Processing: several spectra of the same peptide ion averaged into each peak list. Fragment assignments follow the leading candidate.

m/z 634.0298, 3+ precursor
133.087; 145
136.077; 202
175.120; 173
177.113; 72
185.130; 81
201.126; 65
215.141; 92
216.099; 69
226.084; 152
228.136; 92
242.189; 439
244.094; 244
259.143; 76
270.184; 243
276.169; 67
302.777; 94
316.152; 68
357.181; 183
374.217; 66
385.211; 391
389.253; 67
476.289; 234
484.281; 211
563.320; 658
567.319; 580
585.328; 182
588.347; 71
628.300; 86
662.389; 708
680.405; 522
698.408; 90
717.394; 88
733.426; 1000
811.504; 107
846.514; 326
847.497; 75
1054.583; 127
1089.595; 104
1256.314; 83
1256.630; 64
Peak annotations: y7 (733.426); y6 (662.389); y5 (563.320); b5-H2O (567.319); b6-H2O (680.405); a2 (242.189); b3 (385.211); y8 (846.514); int(NE) (244.094); b2 (270.184); y4 (476.289); b4 (484.281); int(LNE) (357.181); b5 (585.328); y1 (175.120); int(NE-H2O) (226.084); b9 (1054.583); b7 (811.504); y10 (1089.595); int(TL) (215.141); int(LN) (228.136); b6 (698.408); int(LA) (185.130); y2-NH3 (259.143); int(NE-CO) (216.099); int(DVT) (316.152); y3 (389.253); y2 (276.169); int(VT) (201.126)
Candidates:
- (cam)-VLDVTLLNELAVSSLTR	0.99
Mods: carbamidomethylation on the N-terminus; Molecular formula: C83H146N22O28; Monoisotopic mass: 1899.0677 Da; Explained intensity: 88%; From protein: 7-cyano-7-deazaguanine synthase (queC, P77756); Location: 60-76

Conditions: The origin of the sample is Escherichia coli. Frag. method: HCD.